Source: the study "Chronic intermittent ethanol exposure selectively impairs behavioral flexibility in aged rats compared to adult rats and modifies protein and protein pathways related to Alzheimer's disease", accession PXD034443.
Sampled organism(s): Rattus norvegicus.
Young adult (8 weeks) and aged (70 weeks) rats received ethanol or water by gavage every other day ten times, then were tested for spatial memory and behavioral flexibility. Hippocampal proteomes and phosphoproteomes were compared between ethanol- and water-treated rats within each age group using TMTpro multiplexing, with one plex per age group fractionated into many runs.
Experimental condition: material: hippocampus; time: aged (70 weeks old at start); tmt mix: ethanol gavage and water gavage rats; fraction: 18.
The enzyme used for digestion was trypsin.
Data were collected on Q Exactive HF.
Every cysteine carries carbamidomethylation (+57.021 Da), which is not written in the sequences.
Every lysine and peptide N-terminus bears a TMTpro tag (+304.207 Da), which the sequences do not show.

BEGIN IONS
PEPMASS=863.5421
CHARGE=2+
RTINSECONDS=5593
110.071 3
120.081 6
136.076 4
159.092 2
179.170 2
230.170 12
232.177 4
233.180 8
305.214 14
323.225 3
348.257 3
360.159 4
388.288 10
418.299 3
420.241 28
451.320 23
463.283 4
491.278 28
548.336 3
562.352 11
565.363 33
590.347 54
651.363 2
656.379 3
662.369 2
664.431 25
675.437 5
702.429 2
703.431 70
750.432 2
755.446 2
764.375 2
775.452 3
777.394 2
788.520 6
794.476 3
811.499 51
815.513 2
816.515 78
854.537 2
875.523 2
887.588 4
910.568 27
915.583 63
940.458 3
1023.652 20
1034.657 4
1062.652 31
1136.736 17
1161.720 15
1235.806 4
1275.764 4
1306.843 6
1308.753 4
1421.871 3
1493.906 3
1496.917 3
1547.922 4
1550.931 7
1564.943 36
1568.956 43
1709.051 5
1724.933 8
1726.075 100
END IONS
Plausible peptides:
- DAVLLVFVNK: 99%
Modifications: only the fixed ones | Precursor error: +0.6 ppm | Explained intensity: 79% | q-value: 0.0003 | Source protein: ADP-ribosylation factor 2 (Arf2, P84082) | Taxon: Rattus norvegicus | Precursor neutral mass: 1725.070 Da | Residues the ladder does not order: none
Peak labels: y1 +K at 451.320; y2 +N at 565.363; y3 +V at 664.431; y4 +F at 811.499; y5 +V at 910.568; y6 +L at 1023.652; y7 +L at 1136.736; y8 +V at 1235.806; y9 +A at 1306.843; b1 +D at 420.241; b2 +A at 491.278; b3 +V at 590.347; b4 +L at 703.431; b5 +L at 816.515; b6 +V at 915.583; b7 +F at 1062.652; b8 +V at 1161.720; b9 +N at 1275.764; y2-NH3 at 548.336; y4-NH3 at 794.476; a2 at 463.283; a3 at 562.352; a4 at 675.437; a5 at 788.520; a6 at 887.588; a7 at 1034.657; prec-H2O 2+ at 854.537; prec at 1726.075; F immonium at 120.081; whole tag at 305.214